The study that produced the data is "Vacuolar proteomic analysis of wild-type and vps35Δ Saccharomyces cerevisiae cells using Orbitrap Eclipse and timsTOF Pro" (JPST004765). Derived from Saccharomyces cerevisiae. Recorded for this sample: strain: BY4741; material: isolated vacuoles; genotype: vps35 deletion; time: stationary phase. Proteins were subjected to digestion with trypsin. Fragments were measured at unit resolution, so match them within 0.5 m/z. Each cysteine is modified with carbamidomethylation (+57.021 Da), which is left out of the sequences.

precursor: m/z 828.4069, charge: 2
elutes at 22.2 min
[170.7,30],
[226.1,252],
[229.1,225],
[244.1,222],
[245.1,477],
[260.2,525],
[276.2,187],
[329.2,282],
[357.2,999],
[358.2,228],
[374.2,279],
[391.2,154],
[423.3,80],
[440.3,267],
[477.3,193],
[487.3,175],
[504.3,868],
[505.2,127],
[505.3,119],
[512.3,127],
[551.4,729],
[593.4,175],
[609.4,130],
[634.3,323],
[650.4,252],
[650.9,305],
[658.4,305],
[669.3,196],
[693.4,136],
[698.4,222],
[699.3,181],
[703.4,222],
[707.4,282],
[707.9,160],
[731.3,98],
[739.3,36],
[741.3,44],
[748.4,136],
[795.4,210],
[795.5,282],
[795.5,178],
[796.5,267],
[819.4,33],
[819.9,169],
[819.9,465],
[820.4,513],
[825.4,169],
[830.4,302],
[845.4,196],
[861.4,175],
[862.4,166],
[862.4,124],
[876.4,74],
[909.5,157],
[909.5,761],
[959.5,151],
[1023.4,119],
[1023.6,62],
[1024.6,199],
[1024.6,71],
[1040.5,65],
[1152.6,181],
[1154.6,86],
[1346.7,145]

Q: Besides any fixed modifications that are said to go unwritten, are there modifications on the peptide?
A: No, nothing to report.

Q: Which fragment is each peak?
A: 226.1 = b2-H2O; 244.1 = b2; 260.2 = y2; 329.2 = a3; 357.2 = b3; 358.2 = b3 13C; 423.3 = y3; 487.3 = b4-NH3; 504.3 = b4; 505.2 = b4 13C; 512.3 = y8++; 551.4 = y4; 650.4 = y10++; 698.4 = y5; 795.5 = y6; 819.4 = precursor-H2O++; 861.4 = b7; 909.5 = y7; 1023.4 = y8; 1152.6 = y9

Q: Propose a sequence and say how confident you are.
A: NELFENNPFQYIK
Certainty: high, 99%

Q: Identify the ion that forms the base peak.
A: m/z 357.2 is due to b3, that is, the first 3 residues (NEL), charge 1+.

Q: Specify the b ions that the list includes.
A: b2, b3, b4 and b7.